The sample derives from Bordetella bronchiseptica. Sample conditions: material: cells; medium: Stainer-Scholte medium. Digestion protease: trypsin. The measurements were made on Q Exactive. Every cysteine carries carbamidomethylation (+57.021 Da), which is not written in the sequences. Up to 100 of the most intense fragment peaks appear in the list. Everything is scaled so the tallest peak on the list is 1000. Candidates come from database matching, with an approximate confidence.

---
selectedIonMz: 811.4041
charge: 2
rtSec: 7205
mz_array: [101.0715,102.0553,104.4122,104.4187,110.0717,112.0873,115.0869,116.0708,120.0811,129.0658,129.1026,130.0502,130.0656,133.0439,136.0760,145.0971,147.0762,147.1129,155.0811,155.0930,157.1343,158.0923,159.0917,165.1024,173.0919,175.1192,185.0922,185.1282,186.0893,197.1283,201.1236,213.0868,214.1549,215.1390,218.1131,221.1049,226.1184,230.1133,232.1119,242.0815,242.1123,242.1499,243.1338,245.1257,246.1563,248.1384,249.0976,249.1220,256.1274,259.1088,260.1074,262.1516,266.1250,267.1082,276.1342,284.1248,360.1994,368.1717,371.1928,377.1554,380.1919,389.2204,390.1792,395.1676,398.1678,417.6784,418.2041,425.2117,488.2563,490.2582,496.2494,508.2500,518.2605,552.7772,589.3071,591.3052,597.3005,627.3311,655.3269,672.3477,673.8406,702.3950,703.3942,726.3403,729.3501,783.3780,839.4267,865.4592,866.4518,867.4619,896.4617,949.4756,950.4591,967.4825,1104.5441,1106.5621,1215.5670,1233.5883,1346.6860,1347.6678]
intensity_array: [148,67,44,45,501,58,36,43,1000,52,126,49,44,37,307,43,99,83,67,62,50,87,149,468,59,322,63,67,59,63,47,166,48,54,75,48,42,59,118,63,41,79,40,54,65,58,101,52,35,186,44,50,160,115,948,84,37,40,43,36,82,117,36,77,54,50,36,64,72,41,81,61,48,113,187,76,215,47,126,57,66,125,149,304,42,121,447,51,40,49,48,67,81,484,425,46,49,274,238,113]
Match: FQIEHQIETAYSR (prob. 0.99)
Molecular formula: C72H108N20O23
Calculated mass: 1620.7896 Da
Bond coverage: 11 of 12
Source protein: Ribonuclease E (rne, A0A0H3LUC4)
Protein's organism: Bordetella bronchiseptica
Peak annotations:
ion	m/z
y1	175.1192
y2	262.1516
y3	425.2117
y4	496.2494
y5	597.3005
y6	726.3403
y7	839.4267
y8	967.4825
y9	1104.5441
y9^2+	552.7772
y10	1233.5883
y11	1346.6860
y11^2+	673.8406
b2	276.1342
b3	389.2204
b4	518.2605
b5	655.3269
b6	783.3780
b7	896.4617
y1-NH3	158.0923
y2-NH3	245.1257
y8-H2O	949.4756
y8-NH3	950.4591
y10-H2O	1215.5670
y12-NH3^2+	729.3501
b2-NH3	259.1088
a2	248.1384
TA-CO internal	145.0971
TA-H2O internal	155.0811
TA internal	173.0919
QI-CO internal	214.1549
IE-CO internal	215.1390
QI internal	242.1499
IE internal	243.1338
EH-H2O internal	249.0976
HQ internal	266.1250
EH internal	267.1082
QIE internal	371.1928
EHQ-H2O internal	377.1554
IEH internal	380.1919
EHQ internal	395.1676
QIEH internal	508.2500
imm(Q)	101.0715
imm(E)	102.0553
imm(H)	110.0717
imm(R-NH3)	112.0873
imm(F)	120.0811
imm(Y)	136.0760